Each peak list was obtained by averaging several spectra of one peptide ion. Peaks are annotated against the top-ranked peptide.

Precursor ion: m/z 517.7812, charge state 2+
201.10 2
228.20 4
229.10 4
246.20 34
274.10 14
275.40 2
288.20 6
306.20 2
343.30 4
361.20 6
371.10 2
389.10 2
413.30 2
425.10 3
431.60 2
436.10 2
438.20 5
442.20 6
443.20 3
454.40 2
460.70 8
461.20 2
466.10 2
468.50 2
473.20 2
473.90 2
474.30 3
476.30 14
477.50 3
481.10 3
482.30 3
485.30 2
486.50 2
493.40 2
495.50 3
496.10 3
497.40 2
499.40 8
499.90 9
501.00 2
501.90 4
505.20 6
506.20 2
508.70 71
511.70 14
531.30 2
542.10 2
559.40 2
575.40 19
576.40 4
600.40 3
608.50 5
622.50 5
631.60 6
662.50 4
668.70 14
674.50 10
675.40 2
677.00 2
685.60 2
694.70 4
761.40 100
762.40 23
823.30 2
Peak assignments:
476.30,y4
575.40,y5 +V
674.50,y6 +V
761.40,y7 +S
274.10,b2 +C[+57.0215]I
361.20,b3 +S
343.30,b3-H2O
442.20,b4-H2O
246.20,a2
508.70,parent-H2O++
443.20,b4-H2O isotope
576.40,y5 isotope
675.40,y6 isotope
762.40,y7 isotope
Sequence: C[+57.0215]ISVVSLEK
Reliability: 99%
PTMs: carbamidomethylation on C1
Theoretical neutral mass: 1033.5478 Da
Share of listed intensity explained: 63%
Bond coverage: 4 of 8
Protein: Nucleoporin seh1 (seh1, Q10099)
Residues whose order the peaks leave open: C1-I2, S6-K9

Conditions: Species: Schizosaccharomyces pombe. Peptide fragmentation: CID. The fragment scans are low resolution (about ±0.5 m/z).